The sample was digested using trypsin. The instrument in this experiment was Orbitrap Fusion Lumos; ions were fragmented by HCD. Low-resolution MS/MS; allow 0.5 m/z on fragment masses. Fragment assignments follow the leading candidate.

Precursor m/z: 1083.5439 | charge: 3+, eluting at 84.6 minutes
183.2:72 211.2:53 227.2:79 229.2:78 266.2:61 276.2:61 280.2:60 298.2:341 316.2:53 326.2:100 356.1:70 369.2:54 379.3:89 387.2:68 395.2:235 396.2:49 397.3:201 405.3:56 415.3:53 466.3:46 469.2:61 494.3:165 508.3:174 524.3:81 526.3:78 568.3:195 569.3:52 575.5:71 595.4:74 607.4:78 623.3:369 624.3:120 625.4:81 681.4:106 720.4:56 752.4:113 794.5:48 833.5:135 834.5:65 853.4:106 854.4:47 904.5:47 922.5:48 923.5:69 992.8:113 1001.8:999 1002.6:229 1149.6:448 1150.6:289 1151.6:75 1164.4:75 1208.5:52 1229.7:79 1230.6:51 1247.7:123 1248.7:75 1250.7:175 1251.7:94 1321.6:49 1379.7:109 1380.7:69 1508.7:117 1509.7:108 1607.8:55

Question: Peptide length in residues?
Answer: 29 amino acid residues.

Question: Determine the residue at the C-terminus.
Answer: Lysine (K)

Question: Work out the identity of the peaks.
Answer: b2-H2O (211.2), b2 (229.2), y2 (276.2), b3-H2O (298.2), b3 (316.2), b4-H2O (397.3), y3 (405.3), b4 (415.3), b5-H2O (494.3), y4 (568.3), y4 isotope (569.3), y9++ (575.5), b6-H2O (607.4), y5 (681.4), y6 (794.5), b9 (922.5), y7 (923.5), y17-H2O++ (992.8), y17++ (1001.8), y9 (1149.6), y9 isotope (1150.6), b12-H2O (1229.7), b12-H2O isotope (1230.6), b12 (1247.7), b12 isotope (1248.7), y10 (1250.7), y10 isotope (1251.7), y11 (1379.7), y11 isotope (1380.7), y12 (1508.7), y12 isotope (1509.7), y13 (1607.8)

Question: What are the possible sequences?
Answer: EVSVPIPAEPEVPPAEVEETPEEIIYEEK
Probability correct: 90%

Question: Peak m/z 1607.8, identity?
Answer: That peak, m/z 1607.8, is y13: the last 13 residues (VEETPEEIIYEEK), charge 1+.